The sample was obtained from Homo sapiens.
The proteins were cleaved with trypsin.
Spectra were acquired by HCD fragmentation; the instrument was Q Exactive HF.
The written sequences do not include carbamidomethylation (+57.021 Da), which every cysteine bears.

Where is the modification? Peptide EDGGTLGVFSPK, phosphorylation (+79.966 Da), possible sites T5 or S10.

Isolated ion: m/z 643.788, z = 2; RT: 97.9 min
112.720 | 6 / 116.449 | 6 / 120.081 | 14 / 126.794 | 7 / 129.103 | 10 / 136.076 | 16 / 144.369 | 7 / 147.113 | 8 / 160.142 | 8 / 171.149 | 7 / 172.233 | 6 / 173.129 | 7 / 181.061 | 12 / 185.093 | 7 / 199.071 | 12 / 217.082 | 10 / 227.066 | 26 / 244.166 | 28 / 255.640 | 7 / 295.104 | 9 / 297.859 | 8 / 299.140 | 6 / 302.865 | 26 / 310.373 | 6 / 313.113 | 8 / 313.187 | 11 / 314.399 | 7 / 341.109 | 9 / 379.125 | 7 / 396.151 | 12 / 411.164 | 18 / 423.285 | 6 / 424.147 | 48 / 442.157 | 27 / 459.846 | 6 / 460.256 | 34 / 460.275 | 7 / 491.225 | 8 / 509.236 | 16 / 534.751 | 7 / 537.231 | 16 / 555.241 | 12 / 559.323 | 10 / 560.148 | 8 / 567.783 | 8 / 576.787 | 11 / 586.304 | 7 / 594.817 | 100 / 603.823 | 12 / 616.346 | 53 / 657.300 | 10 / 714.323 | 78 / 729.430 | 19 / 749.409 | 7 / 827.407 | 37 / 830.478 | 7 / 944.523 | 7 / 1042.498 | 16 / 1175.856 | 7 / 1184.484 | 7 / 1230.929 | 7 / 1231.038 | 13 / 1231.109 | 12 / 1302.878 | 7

Agreement with y3 at 411.164, y6 at 714.323 and y7 at 827.407 is found for S10 but not for T5. Modified at S10: EDGGTLGVFS[+79.9663]PK.

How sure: 99%
Identified fragments: 147.113 is y1, 244.166 is y2, 411.164 is y3, 657.300 is y5, 714.323 is y6, 827.407 is y7, 1042.498 is y10, 129.103 is y1-H2O, 313.187 is y3-H3PO4, 460.256 is y4-H3PO4, 559.323 is y5-H3PO4, 616.346 is y6-H3PO4, 729.430 is y7-H3PO4, 830.478 is y8-H3PO4, 944.523 is y10-H3PO4, 227.066 is b2-H2O, 341.109 is b4-H2O, 442.157 is b5-H2O, 555.241 is b6-H2O, 217.082 is a2, 120.081 is imm(F)